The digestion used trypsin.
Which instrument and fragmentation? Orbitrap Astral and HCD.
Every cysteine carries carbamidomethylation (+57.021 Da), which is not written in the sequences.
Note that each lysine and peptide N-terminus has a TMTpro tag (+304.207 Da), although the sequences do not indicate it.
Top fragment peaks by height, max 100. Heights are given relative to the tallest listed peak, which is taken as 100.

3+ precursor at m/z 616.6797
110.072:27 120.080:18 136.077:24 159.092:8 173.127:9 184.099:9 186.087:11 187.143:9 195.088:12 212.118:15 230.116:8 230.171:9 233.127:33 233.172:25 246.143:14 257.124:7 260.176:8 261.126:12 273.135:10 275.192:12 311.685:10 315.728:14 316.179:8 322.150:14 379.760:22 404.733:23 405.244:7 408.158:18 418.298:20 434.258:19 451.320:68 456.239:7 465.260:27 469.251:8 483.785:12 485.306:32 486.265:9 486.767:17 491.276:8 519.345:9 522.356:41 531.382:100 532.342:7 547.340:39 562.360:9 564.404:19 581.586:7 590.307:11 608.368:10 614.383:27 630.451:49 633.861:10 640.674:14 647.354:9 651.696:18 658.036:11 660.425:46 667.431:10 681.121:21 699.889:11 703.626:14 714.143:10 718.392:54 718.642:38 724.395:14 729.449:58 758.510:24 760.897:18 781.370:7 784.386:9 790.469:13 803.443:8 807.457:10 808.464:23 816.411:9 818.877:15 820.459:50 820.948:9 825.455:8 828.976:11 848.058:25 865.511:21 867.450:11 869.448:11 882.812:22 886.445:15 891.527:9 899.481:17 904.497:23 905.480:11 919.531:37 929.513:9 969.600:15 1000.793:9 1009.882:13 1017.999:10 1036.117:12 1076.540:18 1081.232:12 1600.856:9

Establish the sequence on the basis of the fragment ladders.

Neutral mass 1847.017 Da (precursor m/z 616.6797, 3+).

y series, read from the C-terminus, starting from water plus a proton (19.018):
y1 451.320: +432.302 = K(+304.21)
y2 522.356: +71.036 = A
y? 929.513: +407.157 = an open gap
How far from the last y ion to MH+? 918.51 = an open gap

Stepping through the b ions from the N-terminus, beginning from a proton (1.007):
b1 434.258: +433.251 = E with the terminal +304.21
b2 547.340: +113.082 = L/I
b3 660.425: +113.085 = L/I
b4 820.459: +160.034 = C(+57.02)
b5 919.531: +99.072 = V

Combined: ELLCV<407.157>AK. These steps give only the mass of each gap. Read L as L or I.

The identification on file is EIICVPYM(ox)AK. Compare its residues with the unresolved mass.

407.157: PYM(ox), 407.151 by calculation
Total: 1847.018 Da calculated, 1847.017 Da from the precursor.

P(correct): 85%
Alternatives: ELICVPYM(ox)AK | 15%
Assignments under the best match: y1 at 451.32 | y2 at 522.36 | y5 at 929.51 | y5^2+ at 465.26 | b1 at 434.26 | b2 at 547.34 | b3 at 660.43 | b4 at 820.46 | b5 at 919.53 | y5-64 at 865.51 | a2 at 519.35 | a5 at 891.53 | internal PYM(ox) at 408.16 | imm Y at 136.08